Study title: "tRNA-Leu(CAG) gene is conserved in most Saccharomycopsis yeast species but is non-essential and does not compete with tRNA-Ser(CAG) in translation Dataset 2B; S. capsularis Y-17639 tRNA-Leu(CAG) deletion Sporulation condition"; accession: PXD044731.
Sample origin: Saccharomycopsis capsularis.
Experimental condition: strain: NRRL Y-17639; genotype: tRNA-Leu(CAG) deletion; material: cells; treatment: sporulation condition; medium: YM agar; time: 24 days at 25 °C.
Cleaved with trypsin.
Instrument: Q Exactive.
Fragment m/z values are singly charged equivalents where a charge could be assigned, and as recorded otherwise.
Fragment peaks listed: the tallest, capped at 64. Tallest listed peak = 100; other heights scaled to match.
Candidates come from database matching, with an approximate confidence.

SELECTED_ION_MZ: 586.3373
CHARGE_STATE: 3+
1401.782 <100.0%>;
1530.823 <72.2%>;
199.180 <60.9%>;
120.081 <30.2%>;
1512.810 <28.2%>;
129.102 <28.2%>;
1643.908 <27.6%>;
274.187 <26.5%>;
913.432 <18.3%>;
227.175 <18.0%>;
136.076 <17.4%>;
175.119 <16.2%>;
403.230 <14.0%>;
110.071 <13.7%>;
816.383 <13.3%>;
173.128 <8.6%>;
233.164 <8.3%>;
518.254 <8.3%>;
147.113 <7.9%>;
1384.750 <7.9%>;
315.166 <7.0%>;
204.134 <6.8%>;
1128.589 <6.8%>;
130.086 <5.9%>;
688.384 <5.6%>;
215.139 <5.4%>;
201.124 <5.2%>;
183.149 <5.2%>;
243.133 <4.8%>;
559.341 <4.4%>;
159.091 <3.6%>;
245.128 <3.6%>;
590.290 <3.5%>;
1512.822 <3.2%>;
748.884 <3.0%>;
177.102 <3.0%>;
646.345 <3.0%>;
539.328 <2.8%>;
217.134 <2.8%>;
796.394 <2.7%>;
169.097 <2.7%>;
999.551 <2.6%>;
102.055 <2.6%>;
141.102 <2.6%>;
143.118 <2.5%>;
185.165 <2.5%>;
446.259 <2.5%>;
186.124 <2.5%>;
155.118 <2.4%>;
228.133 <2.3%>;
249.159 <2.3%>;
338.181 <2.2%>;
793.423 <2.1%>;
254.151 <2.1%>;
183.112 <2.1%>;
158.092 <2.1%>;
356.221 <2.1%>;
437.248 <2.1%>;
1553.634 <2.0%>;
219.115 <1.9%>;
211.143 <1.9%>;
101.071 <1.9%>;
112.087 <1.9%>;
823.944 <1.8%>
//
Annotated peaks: {"imm. E": 102.06, "imm. R-NH3": 112.09, "imm. F": 120.08, "y1-NH3+": 158.09, "y1+": 175.12, "int. PL-CO": 183.15, "a2+": 199.18, "int. PL": 211.14, "int. IE-CO": 215.14, "b2+": 227.18, "int. IE": 243.13, "y2+": 274.19, "y5-NH3++": 315.17, "b3+": 356.22, "y3+": 403.23, "y4+": 518.25, "y5+": 646.35, "y6+": 793.42, "y11-NH3+": 1384.75, "y11+": 1401.78, "y12-H2O+": 1512.82, "y12+": 1530.82, "y13+": 1643.91}
Likeliest peptide: LIEPLRELFKDEVR (secure)
PTMs: none
Monoisotopic mass: 1755.9883 Da
Share of listed intensity explained: 63%
Bond coverage: 9 of 13
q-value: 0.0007
From protein: GMP synthase [glutamine-hydrolyzing] (DASC09_029500, A0AAV5QM50)
Protein positions: 373-386
Neutral mass: 1755.990 Da
Stretches of unproven order: P4-L8